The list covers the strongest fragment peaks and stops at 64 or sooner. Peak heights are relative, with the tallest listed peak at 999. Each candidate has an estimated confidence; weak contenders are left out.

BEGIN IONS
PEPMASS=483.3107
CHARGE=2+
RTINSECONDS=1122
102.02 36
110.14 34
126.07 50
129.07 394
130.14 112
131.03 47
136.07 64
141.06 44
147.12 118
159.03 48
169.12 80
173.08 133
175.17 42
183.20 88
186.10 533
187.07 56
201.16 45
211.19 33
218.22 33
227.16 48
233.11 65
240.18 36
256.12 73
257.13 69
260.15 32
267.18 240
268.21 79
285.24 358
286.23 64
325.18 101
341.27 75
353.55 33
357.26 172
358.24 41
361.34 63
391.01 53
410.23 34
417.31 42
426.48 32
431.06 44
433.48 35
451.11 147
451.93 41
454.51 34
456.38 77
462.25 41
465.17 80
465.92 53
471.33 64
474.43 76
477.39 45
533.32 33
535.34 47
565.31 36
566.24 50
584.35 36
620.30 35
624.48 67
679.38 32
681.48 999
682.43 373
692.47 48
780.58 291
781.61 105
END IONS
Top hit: GKVPLNPLK
Estimated confidence: 0.99
Modified residues: none | Chemical formula: C45H80N12O11 | Bonds covered: 7 of 8 | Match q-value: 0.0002 | Source protein: Peptidoglycan-binding domain 1 protein (Ccel_2188, B8I4M6) | Residues: 95-103 | Neutral mass: 964.607 Da
Peak annotations: 147.12 = y1 | 260.15 = y2 | 357.26 = y3 | 471.33 = y4 | 584.35 = y5 | 681.48 = y6 | 780.58 = y7 | 186.10 = b2 | 285.24 = b3 | 129.07 = y1-H2O | 169.12 = b2-NH3 | 267.18 = b3-H2O | 477.39 = b5-H2O | 358.24 = y3 isotope | 682.43 = y6 isotope | 781.61 = y7 isotope

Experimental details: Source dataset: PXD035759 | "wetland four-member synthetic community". The sample: organism: Ruminiclostridium cellulolyticum + Desulfovibrio vulgaris + Methanospirillum hungatei + Methanosaeta concilii; strain: H10 + Hildenborough + JF-1 + GP6; material: cells (quad-culture cell pellet); medium: modified VM medium with 10 g/L cellulose. The proteins underwent trypsin digestion. Instrument = LTQ Orbitrap Elite; fragmentation = HCD. Fragment tolerance: 0.5 m/z.